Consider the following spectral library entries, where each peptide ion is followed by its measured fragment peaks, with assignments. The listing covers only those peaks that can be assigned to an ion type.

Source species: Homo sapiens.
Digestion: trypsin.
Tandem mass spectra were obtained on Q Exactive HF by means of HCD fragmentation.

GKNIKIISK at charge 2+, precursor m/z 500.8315
129.102[100] [y1-18];
186.124[15] [b2];
234.145[13] [y2];
147.113[9] [y1];
815.536[8] [y7];
588.407[7] [y5];
130.086[7] [y1-17];
169.097[6] [b2-17];
469.314[5] [internal NIKI];
216.135[5] [y2-18];
347.228[5] [y3];
460.313[4] [y4];
701.494[4] [y6];
413.251[4] [b4];
654.429[3] [b6];
356.229[3] [internal KNI]
Probability correct: 0.99